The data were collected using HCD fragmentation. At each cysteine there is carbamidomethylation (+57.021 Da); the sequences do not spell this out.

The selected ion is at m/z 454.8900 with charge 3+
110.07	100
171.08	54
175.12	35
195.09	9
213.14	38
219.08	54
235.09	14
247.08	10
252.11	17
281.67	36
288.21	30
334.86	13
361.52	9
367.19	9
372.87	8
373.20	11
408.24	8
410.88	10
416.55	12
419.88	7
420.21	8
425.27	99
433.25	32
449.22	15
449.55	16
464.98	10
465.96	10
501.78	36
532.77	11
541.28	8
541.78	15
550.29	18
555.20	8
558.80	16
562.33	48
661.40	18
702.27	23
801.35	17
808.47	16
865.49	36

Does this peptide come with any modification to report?
The answer is no.

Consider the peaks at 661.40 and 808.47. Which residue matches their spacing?
A difference of 147.07 is observed; it matches phenylalanine (F), residue mass 147.07.

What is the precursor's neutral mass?
M = (m/z − 1.00728) × 3 = 1361.648 Da.

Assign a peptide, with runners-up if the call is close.
1) DMNHGFVHHIR (99%)

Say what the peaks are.
175.12 [y1 +R]; 288.21 [y2 +I]; 425.27 [y3 +H]; 213.14 [y3++]; 562.33 [y4 +H]; 281.67 [y4++]; 661.40 [y5 +V]; 808.47 [y6 +F]; 865.49 [y7 +G]; 433.25 [y7++]; 501.78 [y8++ +H]; 334.86 [y8+++]; 558.80 [y9++ +N]; 372.87 [y9+++]; 416.55 [y10+++ +M]; 247.08 [b2 +DM]; 555.20 [b5 +NHG]; 702.27 [b6 +F]; 801.35 [b7 +V]; 408.24 [y3-NH3]; 550.29 [y9-NH3++]; 219.08 [a2]; 449.22 [precursor-NH3+++]; 195.09 [int. HG]; 252.11 [int. NH]; 110.07 [immonium H]; 373.20 [y9+++ M+1]; 449.55 [precursor-NH3+++ M+1]